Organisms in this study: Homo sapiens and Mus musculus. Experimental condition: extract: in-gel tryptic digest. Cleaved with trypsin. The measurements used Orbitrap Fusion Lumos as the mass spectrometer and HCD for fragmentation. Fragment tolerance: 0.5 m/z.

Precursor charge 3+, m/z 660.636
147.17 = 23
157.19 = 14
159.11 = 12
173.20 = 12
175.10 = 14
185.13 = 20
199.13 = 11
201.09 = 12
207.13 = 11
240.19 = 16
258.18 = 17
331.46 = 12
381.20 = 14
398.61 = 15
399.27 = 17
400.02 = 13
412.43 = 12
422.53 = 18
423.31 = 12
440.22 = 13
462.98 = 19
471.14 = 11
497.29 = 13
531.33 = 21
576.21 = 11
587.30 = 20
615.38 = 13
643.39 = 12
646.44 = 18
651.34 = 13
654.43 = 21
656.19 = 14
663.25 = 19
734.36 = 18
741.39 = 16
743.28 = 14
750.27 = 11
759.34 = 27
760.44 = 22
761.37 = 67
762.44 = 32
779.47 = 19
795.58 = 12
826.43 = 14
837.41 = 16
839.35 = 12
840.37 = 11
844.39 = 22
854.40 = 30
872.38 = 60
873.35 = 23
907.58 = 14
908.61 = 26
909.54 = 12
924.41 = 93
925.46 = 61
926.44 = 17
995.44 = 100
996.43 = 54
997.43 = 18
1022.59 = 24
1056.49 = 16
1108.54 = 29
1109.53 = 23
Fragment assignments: y1 at 147.17, y4 at 531.33, y5 at 646.44, y6 at 761.37, y6^2+ at 381.20, y7 at 924.41, y8 at 995.44, y9 at 1108.54, b2 at 258.18, b5 at 587.30, b7 at 759.34, b8 at 872.38, b10 at 1056.49, b14^2+ at 839.35, b2-H2O at 240.19, b4-H2O at 440.22, b7-H2O at 741.39, b8-H2O at 854.40, b16-H2O^2+ at 908.61, y6 isotope at 762.44, b8 isotope at 873.35, y7 isotope at 925.46, y8 isotope at 996.43, y9 isotope at 1109.53
Call: EKEAEDGIIAYDDC(nem)GVK 99%
Elemental formula: C84H130N20O33S
Share of listed intensity explained: 58%
Source protein: Cold shock domain-containing protein E1 (CSDE1, O75534)
Measured neutral mass: 1978.886 Da
Stretches of unproven order: E1-K2, E3-E5, D6-G7, G15-V16